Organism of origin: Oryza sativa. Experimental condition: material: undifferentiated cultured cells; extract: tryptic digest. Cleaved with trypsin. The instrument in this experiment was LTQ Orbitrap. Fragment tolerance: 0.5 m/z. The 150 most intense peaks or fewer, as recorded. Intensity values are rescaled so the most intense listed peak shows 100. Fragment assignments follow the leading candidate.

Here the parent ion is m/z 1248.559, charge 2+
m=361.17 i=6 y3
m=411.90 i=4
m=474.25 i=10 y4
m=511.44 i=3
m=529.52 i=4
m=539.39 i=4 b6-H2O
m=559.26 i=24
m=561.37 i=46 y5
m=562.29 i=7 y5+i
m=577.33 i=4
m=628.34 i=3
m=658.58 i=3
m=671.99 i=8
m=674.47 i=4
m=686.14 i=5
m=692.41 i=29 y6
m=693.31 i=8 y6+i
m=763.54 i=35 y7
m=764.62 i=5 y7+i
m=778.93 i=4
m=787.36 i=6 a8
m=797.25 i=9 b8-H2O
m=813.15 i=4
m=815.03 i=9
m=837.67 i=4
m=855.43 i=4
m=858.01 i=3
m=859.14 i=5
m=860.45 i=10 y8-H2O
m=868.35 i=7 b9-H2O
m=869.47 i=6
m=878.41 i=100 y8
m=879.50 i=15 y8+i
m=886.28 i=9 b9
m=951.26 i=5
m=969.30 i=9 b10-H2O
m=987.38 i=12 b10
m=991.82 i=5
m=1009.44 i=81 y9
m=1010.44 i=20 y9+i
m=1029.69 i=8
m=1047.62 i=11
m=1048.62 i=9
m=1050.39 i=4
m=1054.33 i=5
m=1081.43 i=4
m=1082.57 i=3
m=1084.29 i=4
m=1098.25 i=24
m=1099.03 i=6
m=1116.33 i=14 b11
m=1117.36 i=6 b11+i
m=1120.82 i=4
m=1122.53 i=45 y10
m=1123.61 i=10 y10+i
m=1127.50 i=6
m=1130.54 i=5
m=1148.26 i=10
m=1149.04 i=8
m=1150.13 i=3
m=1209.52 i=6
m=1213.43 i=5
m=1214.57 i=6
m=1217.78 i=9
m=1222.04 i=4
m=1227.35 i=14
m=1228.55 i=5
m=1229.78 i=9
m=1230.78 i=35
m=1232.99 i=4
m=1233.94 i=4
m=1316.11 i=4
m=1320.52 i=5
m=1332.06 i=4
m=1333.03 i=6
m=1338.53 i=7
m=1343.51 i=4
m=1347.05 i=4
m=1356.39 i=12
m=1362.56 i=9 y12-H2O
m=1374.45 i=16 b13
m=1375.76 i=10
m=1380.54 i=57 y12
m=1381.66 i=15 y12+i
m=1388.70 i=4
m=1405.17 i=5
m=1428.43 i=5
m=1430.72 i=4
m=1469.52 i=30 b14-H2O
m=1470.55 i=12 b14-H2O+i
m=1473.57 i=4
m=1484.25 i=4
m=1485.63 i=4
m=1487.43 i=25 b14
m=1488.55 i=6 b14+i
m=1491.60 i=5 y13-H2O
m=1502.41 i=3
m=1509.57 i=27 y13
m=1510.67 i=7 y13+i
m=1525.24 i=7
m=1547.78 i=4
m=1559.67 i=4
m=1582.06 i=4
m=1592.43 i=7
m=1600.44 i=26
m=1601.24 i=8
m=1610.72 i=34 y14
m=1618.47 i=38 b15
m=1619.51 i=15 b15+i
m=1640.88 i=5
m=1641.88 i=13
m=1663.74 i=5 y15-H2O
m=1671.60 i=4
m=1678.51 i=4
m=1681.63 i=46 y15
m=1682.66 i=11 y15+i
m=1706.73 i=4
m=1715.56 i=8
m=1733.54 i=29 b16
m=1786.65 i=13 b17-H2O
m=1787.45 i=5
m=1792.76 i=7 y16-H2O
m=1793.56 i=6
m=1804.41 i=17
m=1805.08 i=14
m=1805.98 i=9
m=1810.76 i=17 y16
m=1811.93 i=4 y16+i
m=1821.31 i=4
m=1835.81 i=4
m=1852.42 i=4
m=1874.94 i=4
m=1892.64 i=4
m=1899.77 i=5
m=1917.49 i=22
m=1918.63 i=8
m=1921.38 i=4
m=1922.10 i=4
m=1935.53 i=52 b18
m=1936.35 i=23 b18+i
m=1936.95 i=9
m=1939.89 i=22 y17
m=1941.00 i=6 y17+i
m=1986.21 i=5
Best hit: ATDGIVEEATEEELMDAMSLADR
Estimated probability: 99%
Also possible: n/a
Theoretical neutral mass: 2495.1044 Da; Intensity explained: 62%; Cleavages seen: 14 of 22; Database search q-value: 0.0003